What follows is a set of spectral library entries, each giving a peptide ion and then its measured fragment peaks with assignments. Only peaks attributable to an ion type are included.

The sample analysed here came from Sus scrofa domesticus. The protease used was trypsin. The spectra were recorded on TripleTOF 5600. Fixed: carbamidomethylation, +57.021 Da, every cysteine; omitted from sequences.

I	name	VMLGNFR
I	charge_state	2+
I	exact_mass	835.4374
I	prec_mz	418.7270
203.120, 33% = a2
231.118, 12% = b2
303.670, 2% = y5++
344.197, 2% = b3
369.198, 4% = y6++
436.232, 3% = y3
493.253, 22% = y4
606.337, 100% = y5
737.375, 22% = y6
Confidence in the match: very likely

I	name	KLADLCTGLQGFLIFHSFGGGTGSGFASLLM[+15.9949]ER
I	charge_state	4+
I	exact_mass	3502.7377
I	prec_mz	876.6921
120.081, 35% = immonium F
175.119, 6% = y1
285.134, 8% = int FH
304.163, 6% = y2
372.166, 6% = int FHS
387.197, 11% = y3-CH4SO
398.218, 4% = int IFH
428.252, 8% = b4
430.215, 4% = b8++
451.198, 20% = y3
500.283, 39% = y4-CH4SO
513.337, 5% = a5
541.334, 10% = b5
564.282, 60% = y4
579.301, 5% = b11++
613.368, 17% = y5-CH4SO
652.836, 4% = b12++
677.362, 25% = y5
683.347, 5% = b6-H2O
700.400, 61% = y6-CH4SO
746.380, 6% = y6-H2O
764.396, 100% = y6
771.437, 47% = y7-CH4SO
802.413, 7% = b7
817.430, 5% = y7-H2O
835.434, 77% = y7
859.434, 27% = b8
918.505, 13% = y8-CH4SO
944.526, 6% = a9
972.519, 24% = b9
975.527, 13% = y9-CH4SO
982.497, 9% = y8
1025.032, 5% = b18++
1039.526, 20% = y9
1053.544, 7% = b19++
1062.563, 5% = y10-CH4SO
1100.570, 16% = b10
1119.577, 7% = y11-CH4SO
1126.562, 6% = y10
1157.594, 15% = b11
1161.100, 5% = b22++
1183.574, 5% = y11
1202.599, 9% = y23++
1304.664, 18% = b12
1417.741, 7% = b13
2220.132, 10% = b21
2378.204, 6% = b23
2465.236, 6% = b24
2504.245, 9% = b25-H2O
2522.261, 22% = b25
2669.328, 5% = b26
Confidence in the match: near certain